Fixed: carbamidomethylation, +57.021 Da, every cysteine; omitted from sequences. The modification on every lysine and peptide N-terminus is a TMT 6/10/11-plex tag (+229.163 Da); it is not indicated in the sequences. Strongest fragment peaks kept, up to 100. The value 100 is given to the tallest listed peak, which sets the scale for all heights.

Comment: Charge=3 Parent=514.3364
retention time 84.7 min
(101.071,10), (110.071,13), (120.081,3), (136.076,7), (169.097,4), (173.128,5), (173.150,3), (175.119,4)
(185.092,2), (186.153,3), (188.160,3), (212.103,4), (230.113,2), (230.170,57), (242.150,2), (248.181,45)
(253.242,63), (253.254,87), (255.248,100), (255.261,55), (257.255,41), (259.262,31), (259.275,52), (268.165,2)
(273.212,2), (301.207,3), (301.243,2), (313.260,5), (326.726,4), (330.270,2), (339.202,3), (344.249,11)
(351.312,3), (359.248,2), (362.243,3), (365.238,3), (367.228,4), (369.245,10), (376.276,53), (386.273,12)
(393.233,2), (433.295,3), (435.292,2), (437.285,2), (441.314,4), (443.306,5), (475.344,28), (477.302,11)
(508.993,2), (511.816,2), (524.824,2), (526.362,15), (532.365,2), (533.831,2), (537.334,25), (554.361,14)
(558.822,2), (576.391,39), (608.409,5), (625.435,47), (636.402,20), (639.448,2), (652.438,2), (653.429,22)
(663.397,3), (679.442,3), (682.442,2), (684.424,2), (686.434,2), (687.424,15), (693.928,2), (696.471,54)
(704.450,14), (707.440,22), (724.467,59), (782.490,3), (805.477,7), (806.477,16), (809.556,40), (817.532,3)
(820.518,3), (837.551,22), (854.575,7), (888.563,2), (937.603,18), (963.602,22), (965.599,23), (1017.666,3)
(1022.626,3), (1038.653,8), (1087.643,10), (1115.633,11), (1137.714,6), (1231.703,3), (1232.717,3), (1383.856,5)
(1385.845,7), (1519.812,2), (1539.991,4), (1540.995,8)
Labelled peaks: y1 +K at 376.28; y2 +V at 475.34; y3 +T at 576.39; y4 +Q at 704.45; y5 +L at 817.53; b1 +R at 386.27; b3 +PA at 554.36; b4 +V at 653.43; b5 +A at 724.47; b6 +L at 837.55; b8^2+ +QT at 533.83; y1-17 at 359.25; y4-18 at 686.43; y4-17 at 687.42; y9-18 at 1137.71; b3-17 at 537.33; b4-17 at 636.40; b5-17 at 707.44; b6-17 at 820.52; b8-18^2+ at 524.82; a3 at 526.36; a4 at 625.44; a5 at 696.47; a6 at 809.56; parent at 1541.00; AVA internal at 242.15; PAV internal at 268.17; PAVA internal at 339.20; imm(Q) at 101.07; intact tag at 230.17
Rank 1: RPAVALQTVK, probability 90%
Calculated monoisotopic mass: 1539.9866 Da
Error: +0.5 ppm
Bonds covered: 8 of 9
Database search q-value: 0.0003
Protein: RRM domain-containing protein (MGAL_10B048552, A0A8B6E7S3)
Protein's organism: Mytilus galloprovincialis
Order not fixed by the main ion series: P2-A3

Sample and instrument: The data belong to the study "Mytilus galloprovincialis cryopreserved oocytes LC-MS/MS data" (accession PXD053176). Taxonomy: Mytilus galloprovincialis. The sample: material: oocytes; multiplexed conditions: seawater control, DMSO 1.5 M, ethylene glycol 1.5 M, each cryoprotectant with flash freezing or monitored slow freezing; fraction: 8. Proteins were digested with trypsin. The spectra were recorded on LTQ Orbitrap Elite.